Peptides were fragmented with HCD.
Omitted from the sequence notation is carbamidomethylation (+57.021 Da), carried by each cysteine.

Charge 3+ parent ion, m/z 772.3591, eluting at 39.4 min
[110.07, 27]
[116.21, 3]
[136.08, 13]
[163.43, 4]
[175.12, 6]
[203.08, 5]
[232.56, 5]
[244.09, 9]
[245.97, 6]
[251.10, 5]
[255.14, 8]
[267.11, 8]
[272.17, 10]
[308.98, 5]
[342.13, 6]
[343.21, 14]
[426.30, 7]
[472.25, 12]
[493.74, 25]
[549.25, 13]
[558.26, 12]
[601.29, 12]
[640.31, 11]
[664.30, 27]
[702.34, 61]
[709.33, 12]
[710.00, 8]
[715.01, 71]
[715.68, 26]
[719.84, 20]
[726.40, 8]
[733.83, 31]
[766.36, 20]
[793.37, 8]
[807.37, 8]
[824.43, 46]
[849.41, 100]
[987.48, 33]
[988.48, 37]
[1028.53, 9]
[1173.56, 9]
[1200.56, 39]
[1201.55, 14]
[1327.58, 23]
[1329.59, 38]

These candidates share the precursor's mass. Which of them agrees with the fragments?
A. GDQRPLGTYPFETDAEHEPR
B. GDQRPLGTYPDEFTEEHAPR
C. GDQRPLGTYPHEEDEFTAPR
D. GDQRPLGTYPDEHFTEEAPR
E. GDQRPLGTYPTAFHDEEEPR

Option D.

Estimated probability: 99%
Fragment ions: Imm-H = 110.07, Imm-Y = 136.08, y1 = 175.12, int DQ = 244.09, y2-NH3 = 255.14, int EH = 267.11, y2 = 272.17, int PDE = 342.13, y3 = 343.21, y4 = 472.25, y8^2 = 493.74, y9-H2O^2 = 549.25, y9^2 = 558.26, y5 = 601.29, y11^2 = 664.30, y6 = 702.34, y18^3 = 715.01, b13^2 = 733.83, parent-H2O^3 = 766.36, b14^2 = 807.37, y7 = 849.41, b9 = 988.48, b11 = 1200.56, y11 = 1327.58, b12 = 1329.59